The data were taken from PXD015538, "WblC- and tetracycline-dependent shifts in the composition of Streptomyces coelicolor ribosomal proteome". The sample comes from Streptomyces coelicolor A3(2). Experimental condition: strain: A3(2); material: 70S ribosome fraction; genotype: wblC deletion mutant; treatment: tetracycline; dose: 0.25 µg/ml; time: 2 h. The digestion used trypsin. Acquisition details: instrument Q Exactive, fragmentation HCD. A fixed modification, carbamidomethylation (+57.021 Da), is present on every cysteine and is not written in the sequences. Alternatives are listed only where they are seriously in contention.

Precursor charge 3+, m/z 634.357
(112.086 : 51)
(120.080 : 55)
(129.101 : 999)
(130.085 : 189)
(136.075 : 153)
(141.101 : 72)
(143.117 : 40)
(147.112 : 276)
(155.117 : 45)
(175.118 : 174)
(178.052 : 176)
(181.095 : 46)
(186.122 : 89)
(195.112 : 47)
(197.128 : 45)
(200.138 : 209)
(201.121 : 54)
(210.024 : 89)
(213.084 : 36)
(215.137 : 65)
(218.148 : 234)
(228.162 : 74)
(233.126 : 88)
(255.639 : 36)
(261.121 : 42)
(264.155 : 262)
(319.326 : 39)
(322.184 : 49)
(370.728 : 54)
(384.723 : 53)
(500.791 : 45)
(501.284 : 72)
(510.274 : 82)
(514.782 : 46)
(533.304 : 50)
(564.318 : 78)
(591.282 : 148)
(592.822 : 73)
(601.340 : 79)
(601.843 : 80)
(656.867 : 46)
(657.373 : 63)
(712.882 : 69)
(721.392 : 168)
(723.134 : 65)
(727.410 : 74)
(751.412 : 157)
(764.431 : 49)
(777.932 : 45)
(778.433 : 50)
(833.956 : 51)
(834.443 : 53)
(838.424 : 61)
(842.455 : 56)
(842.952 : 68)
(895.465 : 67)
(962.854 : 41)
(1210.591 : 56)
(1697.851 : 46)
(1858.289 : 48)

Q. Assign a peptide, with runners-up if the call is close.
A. RVRDLQPYVGKELEAK
Certainty: 99%
Close rivals: none found

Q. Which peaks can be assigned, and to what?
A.
112.086,imm(R-NH3)
120.080,b2-NH3++
129.101,y1-H2O
130.085,y1-NH3
136.075,imm(Y)
147.112,y1
200.138,y2-H2O
201.121,y2-NH3
218.148,y2
255.639,b4-NH3++
264.155,b4++
384.723,b6++
510.274,b4-NH3
514.782,b8++
564.318,b9++
592.822,b10++
656.867,b11++
657.373,b11++ 13C
712.882,b12-NH3++
721.392,b12++
751.412,b6-NH3
777.932,b13++
778.433,b13++ 13C
833.956,b14-NH3++
842.455,b14++
842.952,b14++ 13C

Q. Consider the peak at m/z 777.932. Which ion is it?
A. The ion observed at m/z 777.932 is b13++. It represents the first 13 residues (RVRDLQPYVGKEL), charge 2+.

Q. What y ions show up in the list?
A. y1 and y2.